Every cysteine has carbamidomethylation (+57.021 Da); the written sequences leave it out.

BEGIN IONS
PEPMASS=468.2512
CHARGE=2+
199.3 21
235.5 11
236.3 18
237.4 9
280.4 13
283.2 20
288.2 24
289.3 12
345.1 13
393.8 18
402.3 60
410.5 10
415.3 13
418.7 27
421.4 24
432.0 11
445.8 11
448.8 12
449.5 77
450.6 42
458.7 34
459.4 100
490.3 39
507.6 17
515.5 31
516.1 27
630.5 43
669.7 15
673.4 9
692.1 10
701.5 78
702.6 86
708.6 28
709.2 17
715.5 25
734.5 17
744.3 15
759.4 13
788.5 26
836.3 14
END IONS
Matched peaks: 459.4 is precursor-H2O²⁺, 701.5 is y6, 402.3 is y3, 630.5 is y5, 515.5 is y4, 788.5 is y7, 288.2 is b3-H2O, 421.4 is b4
Best candidate: FSADLINR
Estimated confidence: 0.99
Mods: none; Molecular formula: C41H66N12O13; Calculated mass: 934.4872 Da; Mass error: +0.7 ppm; Matched intensity: 35%; From protein: Small ribosomal subunit protein uS10 domain-containing protein (M408DRAFT_166523, A0A0C3B7X6); Species: Serendipita vermifera

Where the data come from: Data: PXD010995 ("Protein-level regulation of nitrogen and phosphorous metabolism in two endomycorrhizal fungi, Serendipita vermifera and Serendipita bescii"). Biological source: Serendipita vermifera MAFF 305830. Conditions of this sample: method: 2D LC-MS/MS, LTQ Orbitrap. The enzyme used for digestion was trypsin. Low-resolution MS/MS; allow 0.5 m/z on fragment masses.